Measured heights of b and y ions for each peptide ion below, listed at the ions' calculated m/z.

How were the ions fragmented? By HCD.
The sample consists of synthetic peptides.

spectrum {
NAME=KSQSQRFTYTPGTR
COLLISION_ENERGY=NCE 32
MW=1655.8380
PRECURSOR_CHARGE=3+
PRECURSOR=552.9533
ProductMz	norm. int. [%]	ion
175.12	4	y1
215.62	3	y4^2+
216.13	2	b2
266.15	1	y5^2+
276.17	1	y2
333.19	1	y3
344.19	1	b3
358.20	1	b6^2+
430.24	13	y4
431.73	1	b7^2+
482.25	1	b8^2+
531.29	5	y5
549.79	3	y9^2+
563.79	2	b9^2+
613.82	3	y10^2+
614.31	4	b10^2+
657.33	14	y11^2+
662.84	1	b11^2+
691.35	1	b12^2+
694.35	4	y6
721.36	27	y12^2+
741.87	1	b13^2+
764.88	100	y13^2+
795.40	2	y7
942.47	2	y8
963.50	1	b8
1126.56	1	b9
1227.61	1	b10
}

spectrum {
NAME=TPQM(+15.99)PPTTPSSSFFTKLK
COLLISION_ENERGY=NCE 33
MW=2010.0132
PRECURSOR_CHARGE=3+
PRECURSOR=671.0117
ProductMz	norm. int. [%]	ion
147.11	39	y1
199.11	23	b2
260.20	24	y2
327.17	15	b3
388.29	24	y3
392.24	5	y6^2+
474.20	100	b4
479.27	6	y8^2+
489.34	34	y4
522.79	11	y9^2+
571.32	88	y10^2+
621.84	12	y11^2+
636.41	51	y5
668.31	5	b6
720.89	4	y13^2+
769.42	50	y14^2+
783.48	36	y6
870.40	40	b8
957.54	63	y8
1044.57	65	y9
1141.63	92	y10
1242.67	4	y11
}

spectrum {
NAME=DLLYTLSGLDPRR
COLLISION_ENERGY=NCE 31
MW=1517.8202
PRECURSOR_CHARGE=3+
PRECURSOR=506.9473
ProductMz	norm. int. [%]	ion
175.12	12	y1
214.64	22	y3^2+
229.12	51	b2
342.20	10	b3
357.21	4	y6^2+
400.72	9	y7^2+
428.27	50	y3
457.26	12	y8^2+
507.79	57	y9^2+
543.30	2	y4
589.32	100	y10^2+
645.86	67	y11^2+
713.41	2	y6
800.44	5	y7
863.45	3	b8
913.52	2	y8
}

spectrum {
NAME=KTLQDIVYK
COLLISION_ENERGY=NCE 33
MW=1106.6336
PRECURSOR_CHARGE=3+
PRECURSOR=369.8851
ProductMz	norm. int. [%]	ion
147.11	100	y1
230.15	15	b2
236.15	5	b4^2+
310.18	96	y2
343.23	14	b3
409.24	48	y3
471.29	6	b4
522.33	5	y4
586.32	43	b5
637.36	9	y5
}

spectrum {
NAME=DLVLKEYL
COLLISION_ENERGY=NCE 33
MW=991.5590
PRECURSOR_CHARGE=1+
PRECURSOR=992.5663
ProductMz	norm. int. [%]	ion
132.10	2	y1
229.12	65	b2
295.17	4	y2
328.19	100	b3
424.21	1	y3
441.27	15	b4
552.30	23	y4
569.37	3	b5
665.39	8	y5
698.41	36	b6
764.46	1	y6
861.47	7	b7
877.54	1	y7
}

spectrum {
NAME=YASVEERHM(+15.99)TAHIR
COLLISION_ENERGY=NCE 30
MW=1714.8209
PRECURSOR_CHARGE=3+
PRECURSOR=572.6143
ProductMz	norm. int. [%]	ion
175.12	13	y1
235.11	29	b2
322.14	7	b3
519.27	6	y8^2+
583.80	14	y9^2+
597.35	2	y5
648.32	31	y10^2+
697.85	18	y11^2+
741.37	100	y12^2+
776.89	42	y13^2+
}

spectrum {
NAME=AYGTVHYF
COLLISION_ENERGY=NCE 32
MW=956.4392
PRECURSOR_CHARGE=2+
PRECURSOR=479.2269
ProductMz	norm. int. [%]	ion
166.09	100	y1
235.11	33	b2
283.14	11	y4^2+
329.15	10	y2
466.21	40	y3
723.35	83	y6
}

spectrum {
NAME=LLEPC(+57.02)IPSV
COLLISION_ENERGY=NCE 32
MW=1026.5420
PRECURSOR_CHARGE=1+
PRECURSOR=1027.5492
ProductMz	norm. int. [%]	ion
205.12	6	y2
227.18	44	b2
302.17	100	y3
356.22	37	b3
415.26	37	y4
453.27	11	b4
575.29	2	y5
613.30	81	b5
672.34	72	y6
726.39	68	b6
801.38	4	y7
823.44	2	b7
}

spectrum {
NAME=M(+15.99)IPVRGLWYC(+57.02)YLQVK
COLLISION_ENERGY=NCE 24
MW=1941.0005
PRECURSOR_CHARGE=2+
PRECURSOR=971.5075
ProductMz	norm. int. [%]	ion
147.11	49	y1
246.18	81	y2
261.13	29	b2
374.24	57	y3
487.32	35	y4
613.35	14	b5
646.82	55	b10^2+
650.39	14	y5
728.35	53	b11^2+
783.45	26	b7
784.89	57	b12^2+
810.42	34	y6
841.45	71	y13^2+
848.92	100	b13^2+
898.45	66	b14^2+
969.53	53	b8
1132.60	40	b9
1159.56	16	y8
1292.63	52	b10
1329.67	16	y10
1455.69	28	b11
1568.78	66	b12
1696.83	53	b13
1795.90	29	b14
}

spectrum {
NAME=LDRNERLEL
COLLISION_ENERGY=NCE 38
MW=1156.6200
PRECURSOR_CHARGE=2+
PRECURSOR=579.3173
ProductMz	norm. int. [%]	ion
132.10	5	y1
229.12	4	b2
385.22	4	b3
392.71	11	b6^2+
465.26	26	y7^2+
499.26	2	b4
513.77	10	b8^2+
522.78	100	y8^2+
530.33	4	y4
628.30	6	b5
659.37	2	y5
773.42	11	y6
}